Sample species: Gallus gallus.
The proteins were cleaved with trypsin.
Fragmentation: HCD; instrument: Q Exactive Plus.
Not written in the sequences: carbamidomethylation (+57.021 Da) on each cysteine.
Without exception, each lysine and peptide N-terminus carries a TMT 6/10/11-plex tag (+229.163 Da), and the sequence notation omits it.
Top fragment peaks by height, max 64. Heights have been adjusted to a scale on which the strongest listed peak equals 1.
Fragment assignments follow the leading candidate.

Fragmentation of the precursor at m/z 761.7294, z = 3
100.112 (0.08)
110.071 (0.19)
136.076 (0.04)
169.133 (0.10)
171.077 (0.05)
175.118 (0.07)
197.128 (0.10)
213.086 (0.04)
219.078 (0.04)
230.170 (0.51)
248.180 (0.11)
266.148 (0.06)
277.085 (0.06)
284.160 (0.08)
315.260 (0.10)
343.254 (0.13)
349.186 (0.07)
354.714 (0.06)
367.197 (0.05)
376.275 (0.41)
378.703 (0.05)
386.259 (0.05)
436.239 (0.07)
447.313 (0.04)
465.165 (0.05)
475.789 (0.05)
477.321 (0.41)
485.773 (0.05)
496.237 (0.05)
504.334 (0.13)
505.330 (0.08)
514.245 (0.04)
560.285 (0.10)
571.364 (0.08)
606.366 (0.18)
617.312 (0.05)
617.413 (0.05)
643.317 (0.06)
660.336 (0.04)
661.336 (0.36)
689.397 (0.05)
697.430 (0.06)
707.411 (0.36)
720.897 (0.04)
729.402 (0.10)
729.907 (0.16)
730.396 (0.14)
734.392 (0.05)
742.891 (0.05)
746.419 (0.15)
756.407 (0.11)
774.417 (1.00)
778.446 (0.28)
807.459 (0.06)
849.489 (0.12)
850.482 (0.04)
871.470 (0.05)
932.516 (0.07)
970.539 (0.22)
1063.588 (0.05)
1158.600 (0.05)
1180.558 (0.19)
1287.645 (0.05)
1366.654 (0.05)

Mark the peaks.
y1 +K 376.275; y2 +T 477.321; y3 +E 606.366; y4 +T 707.411; y5 +A 778.446; y6 +A 849.489; b3 +SNE 560.285; b4 +T 661.336; b5 +I 774.417; b6 +P 871.470; b7 +V 970.539; y4-H2O 689.397; y7-CH4SO 932.516; b4-H2O 643.317; b5-H2O 756.407; a5 746.419; internal PV-CO 169.133; internal PV 197.128; internal M(+15.99)A 219.078; internal PVS-H2O 266.148; internal EM(+15.99) 277.085; internal PVS 284.160; internal STEM(+15.99) 465.165; internal PVSTE 514.245; tag ion 230.170

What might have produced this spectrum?
SNETIPVSTEM(+15.99)AATETK
Probability: 0.99

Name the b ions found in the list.
b3, b4, b5, b6 and b7.